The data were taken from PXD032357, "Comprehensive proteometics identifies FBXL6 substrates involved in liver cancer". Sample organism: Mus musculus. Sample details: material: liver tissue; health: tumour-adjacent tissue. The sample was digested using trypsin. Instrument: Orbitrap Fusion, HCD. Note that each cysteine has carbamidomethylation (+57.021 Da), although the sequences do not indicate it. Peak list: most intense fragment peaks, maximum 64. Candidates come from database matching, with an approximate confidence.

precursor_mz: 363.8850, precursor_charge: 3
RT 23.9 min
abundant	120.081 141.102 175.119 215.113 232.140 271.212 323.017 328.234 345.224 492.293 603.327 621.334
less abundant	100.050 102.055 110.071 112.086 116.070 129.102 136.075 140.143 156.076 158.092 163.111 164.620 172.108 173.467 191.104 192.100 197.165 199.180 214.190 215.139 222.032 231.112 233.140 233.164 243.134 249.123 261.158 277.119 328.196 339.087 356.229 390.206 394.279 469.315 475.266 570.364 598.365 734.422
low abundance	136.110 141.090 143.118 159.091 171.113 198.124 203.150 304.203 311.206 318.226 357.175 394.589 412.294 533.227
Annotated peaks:
immonium E	102.055
immonium R-17	112.086
immonium F	120.081
internal LG-28	143.118
y1-17	158.092
internal LG	171.113
y1	175.119
y2-17	215.113
internal LE-28	215.139
y2	232.140
internal FL-28	233.164
internal LE	243.134
internal EF-28	249.123
internal FL	261.158
internal EF	277.119
y3-17	328.196
a2	328.234
y3	345.224
b2	356.229
b3	469.315
y4-17	475.266
y4	492.293
y5-18	603.327
y5	621.334
y6	734.422
Candidate: K(+114.04)ILEFLGR - 99%
Molecular formula: C50H84N14O13
Intensity explained: 70%